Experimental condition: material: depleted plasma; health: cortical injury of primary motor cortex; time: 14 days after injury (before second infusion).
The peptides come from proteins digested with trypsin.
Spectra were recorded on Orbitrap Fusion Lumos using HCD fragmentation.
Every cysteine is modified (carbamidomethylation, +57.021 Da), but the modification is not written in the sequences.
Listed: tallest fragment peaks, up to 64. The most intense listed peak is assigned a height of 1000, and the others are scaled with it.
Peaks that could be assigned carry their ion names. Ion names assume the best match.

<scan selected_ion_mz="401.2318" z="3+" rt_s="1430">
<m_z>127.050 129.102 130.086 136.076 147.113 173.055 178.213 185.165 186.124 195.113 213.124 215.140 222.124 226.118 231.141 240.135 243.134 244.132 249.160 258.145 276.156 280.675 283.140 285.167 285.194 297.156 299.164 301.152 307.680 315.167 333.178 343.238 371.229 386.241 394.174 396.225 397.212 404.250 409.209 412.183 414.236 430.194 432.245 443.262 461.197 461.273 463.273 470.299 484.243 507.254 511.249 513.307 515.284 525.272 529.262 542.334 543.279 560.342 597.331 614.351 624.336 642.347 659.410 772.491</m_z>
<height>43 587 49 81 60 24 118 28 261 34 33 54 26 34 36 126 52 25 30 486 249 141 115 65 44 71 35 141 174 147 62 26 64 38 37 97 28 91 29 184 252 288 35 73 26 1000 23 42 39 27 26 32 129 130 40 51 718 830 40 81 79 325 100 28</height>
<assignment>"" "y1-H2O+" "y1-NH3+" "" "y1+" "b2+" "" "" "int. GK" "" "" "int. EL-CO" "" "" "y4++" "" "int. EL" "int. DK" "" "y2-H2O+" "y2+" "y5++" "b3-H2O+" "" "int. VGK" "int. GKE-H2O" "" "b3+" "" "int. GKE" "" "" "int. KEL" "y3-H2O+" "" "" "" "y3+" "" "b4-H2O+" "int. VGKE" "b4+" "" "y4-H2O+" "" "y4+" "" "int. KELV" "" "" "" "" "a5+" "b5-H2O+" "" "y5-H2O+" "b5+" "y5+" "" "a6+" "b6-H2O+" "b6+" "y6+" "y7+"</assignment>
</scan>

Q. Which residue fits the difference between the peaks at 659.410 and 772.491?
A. Observed 113.081, residue mass 113.084, matched to leucine or isoleucine (L/I).

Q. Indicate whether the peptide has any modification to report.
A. None.

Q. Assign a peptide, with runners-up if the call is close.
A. GDKELVVGKEK, secure

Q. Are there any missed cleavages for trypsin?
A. 2 altogether: after K3 and K9.

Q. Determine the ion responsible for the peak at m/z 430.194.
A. m/z 430.194 is identified as b4+, representing the first 4 residues (GDKE), charge 1+.

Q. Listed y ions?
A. y1, y2, y3, y4, y5, y6 and y7.